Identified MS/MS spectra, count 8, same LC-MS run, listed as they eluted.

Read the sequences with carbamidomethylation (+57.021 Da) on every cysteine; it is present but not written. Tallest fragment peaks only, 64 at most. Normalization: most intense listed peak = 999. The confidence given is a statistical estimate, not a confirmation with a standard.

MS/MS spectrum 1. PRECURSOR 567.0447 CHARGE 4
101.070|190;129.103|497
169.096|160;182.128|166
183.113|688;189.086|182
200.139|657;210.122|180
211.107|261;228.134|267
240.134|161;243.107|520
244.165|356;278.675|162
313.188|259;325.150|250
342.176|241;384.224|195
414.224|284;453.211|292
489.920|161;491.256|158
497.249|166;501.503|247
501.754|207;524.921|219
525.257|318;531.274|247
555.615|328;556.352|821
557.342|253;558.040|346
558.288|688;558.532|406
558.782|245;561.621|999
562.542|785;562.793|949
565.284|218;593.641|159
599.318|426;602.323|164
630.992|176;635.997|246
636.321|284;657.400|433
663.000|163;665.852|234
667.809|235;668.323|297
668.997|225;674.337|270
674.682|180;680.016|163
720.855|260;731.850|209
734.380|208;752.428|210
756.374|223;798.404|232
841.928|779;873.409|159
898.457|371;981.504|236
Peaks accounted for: y2 244.17, y5 556.35, y5++ 278.68, y6 657.40, y12++ 665.85, y13++ 734.38, y13+++ 489.92, y16++ 841.93, y16+++ 561.62, y17++ 898.46, y17+++ 599.32, y19+++ 680.02, b2 228.13, b3 342.18, b8 798.40, b10++ 525.26, b19+++ 674.68, y1-H2O 129.10, y7-H2O++ 384.22, b2-H2O 210.12, b2-NH3 211.11, b3-NH3 325.15, b4-NH3 453.21, b13-H2O++ 667.81, b14-H2O++ 731.85, a1 101.07, a2 200.14, prec-H2O++++ 562.54, prec-NH3++++ 562.79, internal TS 189.09, internal NQ 243.11, internal PSK 313.19
Leading candidate: QVNQISGAHNTSDKQTPSKPK (secure)
Elemental formula: C94H157N31O34
Residues whose order the peaks leave open: Q1-V2, S6-A8, T11-Q15, P17-K19, P20-K21

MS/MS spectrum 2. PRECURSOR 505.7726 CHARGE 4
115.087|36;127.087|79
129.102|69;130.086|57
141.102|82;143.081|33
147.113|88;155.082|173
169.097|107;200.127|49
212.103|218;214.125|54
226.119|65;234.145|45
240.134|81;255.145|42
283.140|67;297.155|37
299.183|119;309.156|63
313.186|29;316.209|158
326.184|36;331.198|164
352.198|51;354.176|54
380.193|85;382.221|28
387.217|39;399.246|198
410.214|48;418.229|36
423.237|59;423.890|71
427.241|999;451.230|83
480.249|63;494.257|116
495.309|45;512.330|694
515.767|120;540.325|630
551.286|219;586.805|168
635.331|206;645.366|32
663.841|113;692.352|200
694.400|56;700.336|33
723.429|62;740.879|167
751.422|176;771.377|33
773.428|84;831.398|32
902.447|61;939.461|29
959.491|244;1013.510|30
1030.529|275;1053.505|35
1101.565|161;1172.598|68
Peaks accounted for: y1 147.11, y2 234.15, y3 331.20, y4 418.23, y6 645.37, y7 773.43, y7++ 387.22, y9 959.49, y9++ 480.25, y10 1030.53, y10++ 515.77, y11 1101.57, y11++ 551.29, y12 1172.60, y12++ 586.81, y13++ 635.33, y13+++ 423.89, y14++ 663.84, y15++ 692.35, y16++ 740.88, y16+++ 494.26, b3 299.18, b4 427.24, b4++ 214.13, b5 540.33, b7 694.40, b8 751.42, y1-H2O 129.10, y1-NH3 130.09, y3-H2O 313.19, y10-NH3 1013.51, b4-NH3 410.21, a4 399.25, a5 512.33, a8 723.43, internal AA-CO 115.09, internal PG-CO 127.09, internal PA-CO 141.10, internal AA 143.08, internal PG 155.08, internal PA 169.10, internal PGG 212.10, internal GPA 226.12, internal PAA 240.13, internal GGPA 283.14, internal GPAA 297.16, internal PGGP 309.16, internal PGGPA 380.19, internal PGGPAA 451.23
Leading candidate: RAAQLPGGPAAAGEQRASPSK (secure)
Elemental formula: C84H142N30O28
Residues whose order the peaks leave open: R1-A3, G13-E14, R16-A17

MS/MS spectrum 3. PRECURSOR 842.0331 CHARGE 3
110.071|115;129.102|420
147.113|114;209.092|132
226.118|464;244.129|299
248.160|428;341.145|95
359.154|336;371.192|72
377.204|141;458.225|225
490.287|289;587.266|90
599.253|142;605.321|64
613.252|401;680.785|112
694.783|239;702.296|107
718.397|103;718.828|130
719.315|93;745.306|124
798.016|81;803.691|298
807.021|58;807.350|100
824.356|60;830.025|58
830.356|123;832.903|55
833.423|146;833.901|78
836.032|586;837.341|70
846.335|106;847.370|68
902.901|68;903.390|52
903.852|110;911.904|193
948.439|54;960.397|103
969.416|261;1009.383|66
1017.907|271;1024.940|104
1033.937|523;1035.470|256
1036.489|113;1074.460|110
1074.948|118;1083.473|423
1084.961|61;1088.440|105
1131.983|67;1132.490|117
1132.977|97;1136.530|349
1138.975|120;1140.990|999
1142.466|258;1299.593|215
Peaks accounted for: y1 147.11, y2 248.16, y3 377.20, y4 490.29, y5 605.32, y6 718.40, y7 833.42, y8 948.44, y9 1035.47, y10 1136.53, y11 1299.59, y12++ 718.83, y14++ 847.37, y15++ 911.90, y16++ 969.42, y17++ 1033.94, y18++ 1083.47, y19++ 1140.99, y20+++ 803.69, b2 244.13, b3 359.15, b4 458.23, b5 587.27, b6 702.30, b9 1088.44, b10++ 613.25, b11++ 694.78, b12++ 745.31, b14++ 846.34, b15++ 903.85, b16++ 960.40, b17++ 1017.91, b18++ 1074.46, b19++ 1138.98, y1-H2O 129.10, y15-H2O++ 902.90, y15-NH3++ 903.39, y17-H2O++ 1024.94, y18-NH3++ 1074.95, y19-H2O++ 1131.98, b2-H2O 226.12, b3-H2O 341.15, b14-H2O++ 837.34, b17-NH3++ 1009.38, prec-H2O+++ 836.03, Imm-H 110.07, y19-H2O++ isotope 1132.49
Leading candidate: DKDVEDEQEHYTSDDLDIETK (secure)
Elemental formula: C104H158N26O47
Residues whose order the peaks leave open: Q8-E9

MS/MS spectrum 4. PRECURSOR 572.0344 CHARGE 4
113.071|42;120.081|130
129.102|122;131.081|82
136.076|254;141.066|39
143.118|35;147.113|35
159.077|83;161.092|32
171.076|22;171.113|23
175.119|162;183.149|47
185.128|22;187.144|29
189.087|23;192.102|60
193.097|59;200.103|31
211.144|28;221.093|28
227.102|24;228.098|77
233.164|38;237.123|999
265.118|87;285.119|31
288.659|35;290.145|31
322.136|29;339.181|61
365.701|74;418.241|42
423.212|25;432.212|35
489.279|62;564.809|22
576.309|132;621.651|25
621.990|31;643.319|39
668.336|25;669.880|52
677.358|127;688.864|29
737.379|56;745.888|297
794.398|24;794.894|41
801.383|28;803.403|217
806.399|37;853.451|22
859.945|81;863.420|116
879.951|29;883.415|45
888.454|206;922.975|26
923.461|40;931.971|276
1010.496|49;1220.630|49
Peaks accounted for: y1 175.12, y2 290.15, y3 418.24, y4 489.28, y5 576.31, y5++ 288.66, y6 677.36, y6++ 339.18, y7 806.40, y8 863.42, y8++ 432.21, y9 1010.50, y11 1220.63, y12++ 688.86, y13++ 745.89, y14++ 803.40, y15++ 859.95, y16++ 888.45, y17++ 931.97, y17+++ 621.65, b2 265.12, b3 322.14, y8-H2O++ 423.21, y13-NH3++ 737.38, y14-H2O++ 794.40, y14-NH3++ 794.89, y16-NH3++ 879.95, y17-H2O++ 922.98, y17-NH3++ 923.46, a2 237.12, internal GT-CO 131.08, internal GT-H2O 141.07, internal GL-CO 143.12, internal GT 159.08, internal TS-CO 161.09, internal TS-H2O 171.08, internal GL 171.11, internal PL-CO 183.15, internal TS 189.09, internal YG-CO 193.10, internal PL 211.14, internal YG 221.09, Imm-F 120.08, Imm-Y 136.08, y17+++ isotope 621.99
Leading candidate: TYGTSGLDNRPLFGETSAKDR (secure)
Elemental formula: C97H153N29O35
Residues whose order the peaks leave open: T1-Y2, P11-L12

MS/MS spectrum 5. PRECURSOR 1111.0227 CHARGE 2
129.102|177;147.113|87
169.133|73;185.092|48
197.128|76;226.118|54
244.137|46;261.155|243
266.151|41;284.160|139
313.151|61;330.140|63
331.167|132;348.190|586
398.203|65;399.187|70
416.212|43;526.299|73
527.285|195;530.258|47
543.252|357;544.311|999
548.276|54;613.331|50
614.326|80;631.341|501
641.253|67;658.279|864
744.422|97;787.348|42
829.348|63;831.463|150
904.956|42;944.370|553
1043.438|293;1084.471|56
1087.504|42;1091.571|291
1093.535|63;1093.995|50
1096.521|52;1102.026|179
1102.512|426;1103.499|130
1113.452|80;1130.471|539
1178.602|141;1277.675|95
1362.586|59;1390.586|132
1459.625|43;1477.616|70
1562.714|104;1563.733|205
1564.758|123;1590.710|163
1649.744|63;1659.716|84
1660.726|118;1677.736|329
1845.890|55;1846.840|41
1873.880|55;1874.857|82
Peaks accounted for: y1 147.11, y2 261.16, y3 348.19, y5 544.31, y6 631.34, y7 744.42, y8 831.46, y10 1091.57, y11 1178.60, y12 1277.68, b2 244.14, b5 543.25, b6 658.28, b8 829.35, b9 944.37, b10 1043.44, b11 1130.47, b13 1390.59, b14 1477.62, b15 1590.71, b16 1677.74, y1-H2O 129.10, y5-H2O 526.30, y5-NH3 527.29, y6-H2O 613.33, b6-NH3 641.25, b11-NH3 1113.45, b15-NH3++ 787.35, b16-H2O 1659.72, b16-NH3 1660.73, a13 1362.59, a15 1562.71, a16 1649.74, prec-H2O++ 1102.03, prec-NH3++ 1102.51, internal PV-CO 169.13, internal SP 185.09, internal PV 197.13, internal VSP-H2O 266.15, internal VSP 284.16, internal PVSN 398.20, internal DVSP 399.19
Leading candidate: RSSPDDGNDVSPYSLSPVSNK (secure)
Elemental formula: C92H145N27O37
Residues whose order the peaks leave open: R1-S2, S3-D5, G7-N8, P12-Y13, P17-V18

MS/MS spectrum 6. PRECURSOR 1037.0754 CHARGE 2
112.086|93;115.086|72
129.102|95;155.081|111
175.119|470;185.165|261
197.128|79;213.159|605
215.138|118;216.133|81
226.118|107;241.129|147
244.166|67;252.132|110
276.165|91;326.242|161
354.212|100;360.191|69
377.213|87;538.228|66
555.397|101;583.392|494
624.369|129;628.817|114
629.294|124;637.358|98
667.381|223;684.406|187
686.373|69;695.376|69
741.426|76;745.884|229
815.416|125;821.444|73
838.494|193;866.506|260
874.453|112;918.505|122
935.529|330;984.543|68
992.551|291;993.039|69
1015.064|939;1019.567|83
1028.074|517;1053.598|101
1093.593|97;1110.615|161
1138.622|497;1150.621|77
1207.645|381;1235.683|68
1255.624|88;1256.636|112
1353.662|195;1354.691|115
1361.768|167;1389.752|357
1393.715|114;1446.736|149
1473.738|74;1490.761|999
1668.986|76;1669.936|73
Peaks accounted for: y1 175.12, y2 276.17, y3 377.21, y6 684.41, y7 741.43, y9 935.53, y10 992.55, y11 1093.59, y12 1150.62, y13 1207.65, y15 1393.72, y16 1490.76, y16++ 745.88, y18++ 874.45, b2 213.16, b3 326.24, b5 583.39, b8 866.51, b12 1138.62, b13 1235.68, b15 1389.75, b15++ 695.38, y3-NH3 360.19, y6-NH3 667.38, y8-NH3 821.44, y9-NH3 918.51, y16-NH3 1473.74, y17-NH3++ 815.42, b15-H2O++ 686.37, a2 185.17, a5 555.40, prec-H2O++ 1028.07, internal PG 155.08, internal LT-H2O 197.13, internal LT 215.14, internal GPP 252.13, Imm-R-NH3 112.09
Leading candidate: VLLTRPGEGGTGPPGPPLTTR (secure)
Elemental formula: C91H153N27O28
Residues whose order the peaks leave open: V1-L2, T4-R5, G7-E8, P16-L18

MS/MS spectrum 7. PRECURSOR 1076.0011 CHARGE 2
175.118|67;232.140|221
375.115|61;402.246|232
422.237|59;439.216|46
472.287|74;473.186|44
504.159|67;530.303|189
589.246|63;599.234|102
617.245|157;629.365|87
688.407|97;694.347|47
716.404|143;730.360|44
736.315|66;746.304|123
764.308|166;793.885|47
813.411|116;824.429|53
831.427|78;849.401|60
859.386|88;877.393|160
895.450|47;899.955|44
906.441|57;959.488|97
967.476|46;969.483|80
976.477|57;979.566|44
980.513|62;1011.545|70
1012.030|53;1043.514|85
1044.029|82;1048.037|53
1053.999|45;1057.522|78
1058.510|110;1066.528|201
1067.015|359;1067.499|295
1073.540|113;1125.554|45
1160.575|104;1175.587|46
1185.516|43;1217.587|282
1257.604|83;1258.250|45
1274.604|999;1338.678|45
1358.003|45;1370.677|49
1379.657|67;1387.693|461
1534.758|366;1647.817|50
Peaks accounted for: y1 175.12, y2 232.14, y4 402.25, y5 530.30, y6 629.37, y7 716.40, y8 831.43, y9 959.49, y10 1073.54, y11 1160.58, y12 1217.59, y13 1274.60, y14 1387.69, y14++ 694.35, y15 1534.76, y16++ 824.43, b4 375.12, b5 504.16, b6 617.25, b7 764.31, b8 877.39, y8-H2O 813.41, y14-NH3 1370.68, b6-H2O 599.23, b7-H2O 746.30, b8-H2O 859.39, a6 589.25, a7 736.32, a8 849.40, prec-NH3++ 1067.50, internal DDEL 473.19
Leading candidate: GSDDELFLGGSNQDSVQGLGR (secure)
Elemental formula: C88H139N27O36
Residues whose order the peaks leave open: G1-D4, G18-L19

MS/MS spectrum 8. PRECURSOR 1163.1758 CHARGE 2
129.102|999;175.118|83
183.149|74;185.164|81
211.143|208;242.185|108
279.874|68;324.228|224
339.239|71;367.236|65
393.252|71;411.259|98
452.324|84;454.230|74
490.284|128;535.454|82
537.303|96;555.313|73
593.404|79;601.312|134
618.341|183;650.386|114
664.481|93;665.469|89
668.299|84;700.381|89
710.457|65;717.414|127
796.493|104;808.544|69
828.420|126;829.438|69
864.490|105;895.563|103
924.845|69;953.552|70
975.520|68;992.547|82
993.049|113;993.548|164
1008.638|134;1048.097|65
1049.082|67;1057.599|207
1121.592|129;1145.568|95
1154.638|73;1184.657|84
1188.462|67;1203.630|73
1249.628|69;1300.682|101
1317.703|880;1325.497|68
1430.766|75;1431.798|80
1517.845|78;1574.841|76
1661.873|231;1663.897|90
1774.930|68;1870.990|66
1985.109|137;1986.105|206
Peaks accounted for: y4 490.28, y5 618.34, y6 717.41, y7 864.49, y8 992.55, y9 1121.59, y11 1317.70, y12 1430.77, y13 1517.85, y14 1574.84, y15 1661.87, y16 1774.93, y18 1985.11, y18++ 993.05, b6 664.48, b8 808.54, b9 895.56, b10 1008.64, y1-H2O 129.10, y5-NH3 601.31, y6-NH3 700.38, y8-NH3 975.52, y10-NH3 1203.63, y11-NH3 1300.68, y17-NH3 1870.99, y19-H2O++ 1048.10, b3-NH3 324.23, a2 185.16, internal PL-CO 183.15, internal PL 211.14, internal LK 242.19, internal LKP 339.24, internal PLLS 411.26, internal LKPL 452.32, internal PVEQ 454.23, internal PLLSGS 555.31, y18++ isotope 993.55, y18 isotope 1986.11
Leading candidate: VLKPLLSGSIPVEQFVQTLEK (secure)
Elemental formula: C108H181N25O31
Residues whose order the peaks leave open: V1-K3, P4-L5, P11-V12, T18-K21

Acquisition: Sample conditions: run type: standard. Acquired with HCD fragmentation. The peptides are synthetic standards.